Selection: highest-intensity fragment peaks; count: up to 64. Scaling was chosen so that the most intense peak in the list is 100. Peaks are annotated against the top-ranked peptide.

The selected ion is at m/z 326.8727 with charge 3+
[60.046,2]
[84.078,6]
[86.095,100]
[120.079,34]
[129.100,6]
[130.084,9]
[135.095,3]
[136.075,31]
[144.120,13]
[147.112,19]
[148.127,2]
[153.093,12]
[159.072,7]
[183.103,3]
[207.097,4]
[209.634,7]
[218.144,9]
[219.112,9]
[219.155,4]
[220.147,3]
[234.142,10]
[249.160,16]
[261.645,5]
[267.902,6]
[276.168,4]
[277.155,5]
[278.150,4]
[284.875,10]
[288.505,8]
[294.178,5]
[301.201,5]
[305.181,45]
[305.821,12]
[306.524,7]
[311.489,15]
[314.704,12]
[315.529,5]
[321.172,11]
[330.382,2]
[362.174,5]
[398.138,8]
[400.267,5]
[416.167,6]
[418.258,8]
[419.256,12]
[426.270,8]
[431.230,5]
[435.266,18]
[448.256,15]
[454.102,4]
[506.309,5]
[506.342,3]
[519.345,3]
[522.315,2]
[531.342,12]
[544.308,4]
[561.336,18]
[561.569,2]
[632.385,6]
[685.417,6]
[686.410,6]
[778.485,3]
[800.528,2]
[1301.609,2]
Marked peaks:
  86.095 L/I immonium
  130.084 y1-NH3
  136.075 Y immonium
  147.112 y1
  153.093 y3 2+
  209.634 y4 2+
  249.160 a2
  277.155 b2
  305.181 y3
  418.258 y4
  431.230 b3-NH3
  448.256 b3
  531.342 y5
  544.308 b4-NH3
  561.336 b4
  685.417 y6-NH3
Rank 1: YIK[Carbamyl]LLSAK 85% / [Carbamyl]-YIKLLSAK 5%
The doubt is over which residue is modified.
Modified residues: carbamylation on K3
Calculated monoisotopic mass: 977.5910 Da
Matched intensity: 48%
Observed mass: 977.596 Da
Stretches of unproven order: Y1-I2, S6-A7

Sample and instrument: Organism of origin: Morus alba. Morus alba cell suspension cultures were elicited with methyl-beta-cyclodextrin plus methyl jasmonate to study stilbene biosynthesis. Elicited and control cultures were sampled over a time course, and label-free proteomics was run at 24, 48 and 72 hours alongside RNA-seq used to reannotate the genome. Sample conditions: material: suspension culture cells; extract: total protein, phenol extraction, tryptic digest. enzyme=trypsin. Peptides were fragmented with CID and the spectra were recorded on 6550 iFunnel Q-TOF LC/MS.